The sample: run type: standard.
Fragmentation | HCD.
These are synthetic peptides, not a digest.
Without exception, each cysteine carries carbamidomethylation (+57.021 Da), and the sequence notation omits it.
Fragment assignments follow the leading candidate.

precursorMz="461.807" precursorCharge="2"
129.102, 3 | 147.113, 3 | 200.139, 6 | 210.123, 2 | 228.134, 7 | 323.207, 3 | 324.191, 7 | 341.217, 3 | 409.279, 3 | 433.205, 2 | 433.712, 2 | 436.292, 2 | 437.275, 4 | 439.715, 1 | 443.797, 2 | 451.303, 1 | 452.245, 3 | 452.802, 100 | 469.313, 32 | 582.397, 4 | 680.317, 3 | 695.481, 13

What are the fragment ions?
{"y1+ +K": 147.113, "y4+ +PPK": 469.313, "y5+ +L": 582.397, "y6+ +L": 695.481, "b2+ +QV": 228.134, "b3+ +L": 341.217, "y1-H2O+": 129.102, "y4-H2O+": 451.303, "b2-H2O+": 210.123, "b3-H2O+": 323.207, "b3-NH3+": 324.191, "b4-H2O+": 436.292, "b4-NH3+": 437.275, "a2+": 200.139, "precursor-H2O++": 452.802}

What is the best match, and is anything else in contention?
QVLLPPKK
Confidence: very strong

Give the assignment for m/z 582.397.
At m/z 582.397: y5+, corresponding to the last 5 residues (LPPKK), charge 1+.

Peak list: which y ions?
y1, y4, y5 and y6.

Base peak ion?
m/z: 452.802 | Ion: precursor-H2O++ | Description: the whole peptide after loss of water